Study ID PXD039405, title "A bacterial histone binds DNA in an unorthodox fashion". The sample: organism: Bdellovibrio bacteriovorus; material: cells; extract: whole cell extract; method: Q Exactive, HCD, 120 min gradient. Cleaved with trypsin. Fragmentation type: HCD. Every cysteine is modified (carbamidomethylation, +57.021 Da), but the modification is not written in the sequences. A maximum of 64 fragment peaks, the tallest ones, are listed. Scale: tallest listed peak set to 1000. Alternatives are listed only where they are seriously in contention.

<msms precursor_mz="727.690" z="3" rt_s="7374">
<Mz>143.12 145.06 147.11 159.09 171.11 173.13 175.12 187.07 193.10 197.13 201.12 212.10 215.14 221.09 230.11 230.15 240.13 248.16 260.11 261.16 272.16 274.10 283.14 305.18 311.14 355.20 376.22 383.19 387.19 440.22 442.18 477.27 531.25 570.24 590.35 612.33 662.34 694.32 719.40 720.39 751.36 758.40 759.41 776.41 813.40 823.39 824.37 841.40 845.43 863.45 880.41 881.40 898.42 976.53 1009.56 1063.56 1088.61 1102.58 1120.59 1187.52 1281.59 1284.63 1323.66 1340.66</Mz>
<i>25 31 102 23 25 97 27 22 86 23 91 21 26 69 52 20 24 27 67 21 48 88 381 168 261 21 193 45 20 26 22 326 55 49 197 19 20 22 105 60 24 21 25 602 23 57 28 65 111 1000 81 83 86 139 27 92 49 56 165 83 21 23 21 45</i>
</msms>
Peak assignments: 147.11: y(1), 248.16: y(2), 305.18: y(3), 376.22: y(4), 477.27: y(5), 590.35: y(6), 719.40: y(7), 776.41: y(8), 863.45: y(9), 976.53: y(10), 1063.56: y(11), 1120.59: y(12), 311.14: b(2), 442.18: b(3), 570.24: b(4), 841.40: b(7), 898.42: b(8), 230.15: y(2)-H2O, 758.40: y(8)-H2O, 845.43: y(9)-H2O, 1102.58: y(12)-H2O, 823.39: b(7)-H2O, 880.41: b(8)-H2O, 1187.52: b(11)-H2O, 283.14: a(2), 143.12: internal GL-CO, 145.06: internal GS, 171.11: internal GL, 173.13: internal SL-CO, 187.07: internal GE, 193.10: internal GY-CO, 197.13: internal IT-H2O, 201.12: internal SL, 212.10: internal QT-H2O, 215.14: internal IT, 221.09: internal GY, 230.11: internal QT, 260.11: internal MQ, 272.16: internal TGL, 274.10: internal SGE, 387.19: internal LSGE
Candidate: FYMQTGLGYGSLSGEITAGTK (confidence 99%)
Modifications: none
Elemental formula: C97H149N23O32S
Cleavages seen: 17 of 20
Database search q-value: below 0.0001
Source protein: Outer membrane protein beta-barrel domain-containing protein (B9G79_03465, A0A1Z3ND37)
Location: 102-122
Organism: Bdellovibrio bacteriovorus
Measured neutral mass: 2180.048 Da
Residues the ladder does not order: F1-Y2, T5-L7